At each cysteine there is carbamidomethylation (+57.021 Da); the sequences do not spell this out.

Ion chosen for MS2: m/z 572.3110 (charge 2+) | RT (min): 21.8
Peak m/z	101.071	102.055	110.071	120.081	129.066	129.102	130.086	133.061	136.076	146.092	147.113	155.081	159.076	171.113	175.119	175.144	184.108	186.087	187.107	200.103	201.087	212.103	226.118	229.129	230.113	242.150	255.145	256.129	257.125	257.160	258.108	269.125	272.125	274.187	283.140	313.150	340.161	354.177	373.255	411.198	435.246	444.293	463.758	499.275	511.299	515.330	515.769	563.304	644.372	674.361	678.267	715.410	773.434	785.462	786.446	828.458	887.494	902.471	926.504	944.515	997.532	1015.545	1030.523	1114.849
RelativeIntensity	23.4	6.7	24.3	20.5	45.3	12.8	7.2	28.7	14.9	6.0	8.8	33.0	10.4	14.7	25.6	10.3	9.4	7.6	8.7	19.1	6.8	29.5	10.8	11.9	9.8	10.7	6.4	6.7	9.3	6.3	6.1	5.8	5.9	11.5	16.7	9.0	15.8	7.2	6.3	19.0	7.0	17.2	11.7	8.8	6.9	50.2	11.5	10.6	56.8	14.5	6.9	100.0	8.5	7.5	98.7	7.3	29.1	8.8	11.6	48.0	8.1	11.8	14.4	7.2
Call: GAAGTAAQ[+0.9840]AAVVR (99%)
Molecular formula: C47H82N16O17 | Theoretical neutral mass: 1142.6044 Da | Bonds covered: 11 of 12 | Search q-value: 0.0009 | Protein match: ESAT-6-like protein EsxB (esxB, P9WNK5) | Organism: Mycobacterium tuberculosis | Neutral mass: 1142.607 Da
Fragment annotation: 715.410 (y7); 786.446 (y8); 644.372 (y6); 515.330 (y5); 944.515 (y10); 129.066 (b2); 212.103 (AGT-H2O internal); 887.494 (y9); 175.119 (y1); 101.071 (a2); 200.103 (b3); 411.198 (b6-H2O); 444.293 (y4); 340.161 (b5-H2O); 171.113 (AV internal); 229.129 (a4); 1015.545 (y11); 463.758 (y10-H2O^2); 926.504 (y10-H2O); 274.187 (y2); 242.150 (AAV internal); 563.304 (p-H2O^2); 159.076 (GT internal); 230.113 (AGT internal); 257.125 (b4); 499.275 (y11-H2O^2); 435.246 (y9-H2O^2); 201.087 (AQ[+0.9840] internal); 373.255 (y3); 257.160 (y2-NH3); 272.125 (AAQ[+0.9840] internal)

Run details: The study covers Homo sapiens and Mycobacterium tuberculosis H37Rv. The sample: material: exhaled breath condensate; extract: total protein, trypsin digest. Enzyme: trypsin. Measurements were performed with Q Exactive HF-X as the instrument.